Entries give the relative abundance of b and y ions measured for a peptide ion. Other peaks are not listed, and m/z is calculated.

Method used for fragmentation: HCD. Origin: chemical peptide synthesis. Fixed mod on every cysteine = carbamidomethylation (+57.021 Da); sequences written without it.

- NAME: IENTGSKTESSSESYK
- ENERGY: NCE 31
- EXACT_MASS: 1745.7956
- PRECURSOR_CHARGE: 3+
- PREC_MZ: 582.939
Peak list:
* Peak: 147.113, Intensity: 0.168 = y1
* Peak: 243.134, Intensity: 0.394 = b2
* Peak: 307.145, Intensity: 0.021 = y5 2+
* Peak: 310.176, Intensity: 0.101 = y2
* Peak: 357.177, Intensity: 0.042 = b3
* Peak: 397.208, Intensity: 0.129 = y3
* Peak: 458.225, Intensity: 0.025 = b4
* Peak: 526.251, Intensity: 0.048 = y4
* Peak: 573.270, Intensity: 0.065 = y10 2+
* Peak: 602.278, Intensity: 0.017 = b6
* Peak: 613.283, Intensity: 0.089 = y5
* Peak: 616.786, Intensity: 0.044 = y11 2+
* Peak: 645.296, Intensity: 0.269 = y12 2+
* Peak: 695.820, Intensity: 0.303 = y13 2+
* Peak: 700.315, Intensity: 0.102 = y6
* Peak: 719.321, Intensity: 0.019 = b14 2+
* Peak: 752.842, Intensity: 1.000 = y14 2+
* Peak: 787.347, Intensity: 0.200 = y7
* Peak: 817.363, Intensity: 0.664 = y15 2+
* Peak: 916.389, Intensity: 0.128 = y8
* Peak: 1017.437, Intensity: 0.274 = y9
* Peak: 1145.532, Intensity: 0.054 = y10
* Peak: 1232.564, Intensity: 0.033 = y11
* Peak: 1289.586, Intensity: 0.067 = y12
$$$$

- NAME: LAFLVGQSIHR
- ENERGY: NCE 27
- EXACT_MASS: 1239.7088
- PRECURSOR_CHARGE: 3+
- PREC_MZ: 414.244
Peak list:
* Peak: 156.593, Intensity: 0.009 = y2 2+
* Peak: 175.119, Intensity: 0.139 = y1
* Peak: 185.128, Intensity: 0.340 = b2
* Peak: 213.135, Intensity: 0.007 = y3 2+
* Peak: 256.651, Intensity: 0.018 = y4 2+
* Peak: 312.178, Intensity: 0.179 = y2
* Peak: 320.680, Intensity: 0.037 = y5 2+
* Peak: 332.197, Intensity: 0.262 = b3
* Peak: 349.191, Intensity: 0.233 = y6 2+
* Peak: 398.725, Intensity: 0.493 = y7 2+
* Peak: 425.262, Intensity: 0.074 = y3
* Peak: 445.281, Intensity: 0.022 = b4
* Peak: 455.267, Intensity: 0.236 = y8 2+
* Peak: 512.294, Intensity: 0.286 = y4
* Peak: 528.801, Intensity: 0.205 = y9 2+
* Peak: 544.349, Intensity: 0.008 = b5
* Peak: 564.320, Intensity: 0.102 = y10 2+
* Peak: 640.353, Intensity: 0.120 = y5
* Peak: 697.374, Intensity: 1.000 = y6
* Peak: 796.442, Intensity: 0.647 = y7
* Peak: 816.461, Intensity: 0.005 = b8
* Peak: 909.526, Intensity: 0.111 = y8
$$$$

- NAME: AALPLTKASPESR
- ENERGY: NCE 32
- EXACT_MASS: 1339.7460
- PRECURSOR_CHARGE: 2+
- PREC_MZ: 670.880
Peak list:
* Peak: 143.081, Intensity: 0.066 = b2
* Peak: 175.119, Intensity: 0.073 = y1
* Peak: 256.166, Intensity: 0.073 = b3
* Peak: 262.151, Intensity: 0.172 = y2
* Peak: 353.218, Intensity: 0.054 = b4
* Peak: 387.709, Intensity: 0.025 = y7 2+
* Peak: 438.233, Intensity: 0.089 = y8 2+
* Peak: 466.302, Intensity: 0.014 = b5
* Peak: 488.246, Intensity: 0.072 = y4
* Peak: 494.775, Intensity: 0.048 = y9 2+
* Peak: 543.301, Intensity: 1.000 = y10 2+
* Peak: 567.350, Intensity: 0.017 = b6
* Peak: 575.278, Intensity: 0.158 = y5
* Peak: 599.843, Intensity: 0.159 = y11 2+
* Peak: 635.362, Intensity: 0.020 = y12 2+
* Peak: 646.315, Intensity: 0.322 = y6
* Peak: 766.482, Intensity: 0.027 = b8
* Peak: 774.410, Intensity: 0.202 = y7
* Peak: 853.514, Intensity: 0.016 = b9
* Peak: 875.458, Intensity: 0.311 = y8
* Peak: 988.542, Intensity: 0.109 = y9
* Peak: 1079.609, Intensity: 0.013 = b11
* Peak: 1085.595, Intensity: 0.498 = y10
* Peak: 1198.679, Intensity: 0.012 = y11
$$$$

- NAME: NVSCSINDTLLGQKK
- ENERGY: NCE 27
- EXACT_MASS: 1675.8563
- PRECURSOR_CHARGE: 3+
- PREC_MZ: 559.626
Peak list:
* Peak: 147.113, Intensity: 0.091 = y1
* Peak: 214.119, Intensity: 0.119 = b2
* Peak: 275.208, Intensity: 0.022 = y2
* Peak: 301.151, Intensity: 0.009 = b3
* Peak: 343.732, Intensity: 0.007 = y6 2+
* Peak: 394.255, Intensity: 0.010 = y7 2+
* Peak: 460.288, Intensity: 0.054 = y4
* Peak: 508.790, Intensity: 0.016 = y9 2+
* Peak: 565.332, Intensity: 0.028 = y10 2+
* Peak: 573.372, Intensity: 0.030 = y5
* Peak: 608.848, Intensity: 0.103 = y11 2+
* Peak: 686.456, Intensity: 0.013 = y6
* Peak: 688.864, Intensity: 0.122 = y12 2+
* Peak: 732.380, Intensity: 1.000 = y13 2+
* Peak: 781.914, Intensity: 0.031 = y14 2+
* Peak: 787.504, Intensity: 0.028 = y7
* Peak: 902.531, Intensity: 0.018 = y8
* Peak: 1016.573, Intensity: 0.063 = y9
* Peak: 1129.658, Intensity: 0.011 = y10
* Peak: 1216.690, Intensity: 0.034 = y11
$$$$

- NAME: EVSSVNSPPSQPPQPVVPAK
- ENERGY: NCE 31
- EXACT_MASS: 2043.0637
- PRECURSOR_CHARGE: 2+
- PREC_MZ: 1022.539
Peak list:
* Peak: 147.113, Intensity: 0.062 = y1
* Peak: 218.150, Intensity: 0.038 = y2
* Peak: 229.118, Intensity: 0.053 = b2
* Peak: 315.203, Intensity: 0.810 = y3
* Peak: 316.150, Intensity: 0.049 = b3
* Peak: 403.182, Intensity: 0.070 = b4
* Peak: 414.271, Intensity: 0.116 = y4
* Peak: 502.251, Intensity: 0.051 = b5
* Peak: 610.392, Intensity: 0.291 = y6
* Peak: 616.294, Intensity: 0.019 = b6
* Peak: 671.380, Intensity: 0.508 = y13 2+
* Peak: 703.326, Intensity: 0.108 = b7
* Peak: 835.504, Intensity: 0.052 = y8
* Peak: 932.556, Intensity: 1.000 = y9
* Peak: 1112.522, Intensity: 0.101 = b11
* Peak: 1147.647, Intensity: 0.056 = y11
* Peak: 1244.700, Intensity: 0.160 = y12
* Peak: 1341.753, Intensity: 0.626 = y13
* Peak: 1428.785, Intensity: 0.111 = y14
* Peak: 1542.828, Intensity: 0.096 = y15
$$$$

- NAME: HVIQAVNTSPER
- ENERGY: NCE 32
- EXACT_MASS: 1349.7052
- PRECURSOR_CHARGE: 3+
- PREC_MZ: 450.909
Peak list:
* Peak: 175.119, Intensity: 0.338 = y1
* Peak: 201.111, Intensity: 0.098 = y3 2+
* Peak: 237.135, Intensity: 0.459 = b2
* Peak: 239.642, Intensity: 0.250 = b4 2+
* Peak: 244.627, Intensity: 0.016 = y4 2+
* Peak: 275.161, Intensity: 0.059 = b5 2+
* Peak: 295.151, Intensity: 0.004 = y5 2+
* Peak: 304.162, Intensity: 0.047 = y2
* Peak: 324.695, Intensity: 0.012 = b6 2+
* Peak: 350.219, Intensity: 0.221 = b3
* Peak: 401.214, Intensity: 0.597 = y3
* Peak: 432.240, Intensity: 0.019 = b8 2+
* Peak: 437.225, Intensity: 0.015 = y8 2+
* Peak: 478.277, Intensity: 0.470 = b4
* Peak: 488.246, Intensity: 0.354 = y4
* Peak: 549.314, Intensity: 1.000 = b5
* Peak: 589.294, Intensity: 0.337 = y5
* Peak: 648.383, Intensity: 0.129 = b6
* Peak: 703.337, Intensity: 0.767 = y6
* Peak: 762.426, Intensity: 0.033 = b7
* Peak: 802.405, Intensity: 0.029 = y7
* Peak: 863.473, Intensity: 0.003 = b8
* Peak: 873.442, Intensity: 0.005 = y8
$$$$